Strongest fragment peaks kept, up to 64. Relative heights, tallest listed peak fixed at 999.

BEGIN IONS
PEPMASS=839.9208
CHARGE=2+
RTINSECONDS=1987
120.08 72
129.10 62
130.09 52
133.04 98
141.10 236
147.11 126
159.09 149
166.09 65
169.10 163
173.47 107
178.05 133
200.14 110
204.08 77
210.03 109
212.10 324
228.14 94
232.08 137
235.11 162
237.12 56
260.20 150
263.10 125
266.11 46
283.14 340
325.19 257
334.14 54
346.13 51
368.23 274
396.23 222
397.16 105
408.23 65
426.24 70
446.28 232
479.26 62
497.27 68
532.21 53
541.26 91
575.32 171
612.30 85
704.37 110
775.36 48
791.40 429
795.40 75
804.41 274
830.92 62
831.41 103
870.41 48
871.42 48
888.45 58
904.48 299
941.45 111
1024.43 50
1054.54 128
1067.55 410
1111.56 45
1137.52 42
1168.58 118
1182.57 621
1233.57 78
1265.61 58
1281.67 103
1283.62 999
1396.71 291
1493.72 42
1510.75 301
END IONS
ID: APNLTDYLSEEWLK
Probability correct: 99%
Lower-ranked matches: n/a
Modified residues: none | Chemical formula: C77H115N17O25 | Precursor error: +1.2 ppm | Share of listed intensity explained: 79% | Bonds covered: 13 of 13 | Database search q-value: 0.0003 | Neutral mass: 1677.827 Da | Order taken from the database: none
Identified fragments:
129.10 → y1-H2O
130.09 → y1-NH3
141.10 → a2
147.11 → y1
159.09 → imm. W
169.10 → b2
200.14 → int NL-CO
212.10 → int PN
228.14 → int NL
260.20 → y2
266.11 → b3-NH3
283.14 → b3
325.19 → int PNL
346.13 → int SEE
368.23 → a4
396.23 → b4
426.24 → int PNLT
446.28 → y3
479.26 → b5-H2O
497.27 → b5
532.21 → int SEEW
541.26 → int PNLTD
575.32 → y4
612.30 → b6
704.37 → y5
775.36 → b7
791.40 → y6
795.40 → y13-H2O(2+)
804.41 → y13(2+)
830.92 → precursor-H2O(2+)
831.41 → precursor-NH3(2+)
871.42 → b8-NH3
888.45 → b8
904.48 → y7
1067.55 → y8
1182.57 → y9
1233.57 → b11
1265.61 → y10-H2O
1283.62 → y10
1396.71 → y11
1493.72 → y12-NH3
1510.75 → y12

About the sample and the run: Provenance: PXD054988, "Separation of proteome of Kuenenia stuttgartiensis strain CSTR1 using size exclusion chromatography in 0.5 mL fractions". Taxonomy: Candidatus Kuenenia stuttgartensis. Conditions of this sample: run type: fraction series; strain: CSTR1; material: cell extract; extract: size exclusion fraction F3 (0.5 mL); fraction: F3. Digestion protease: trypsin. Which instrument and fragmentation? Orbitrap Fusion and HCD.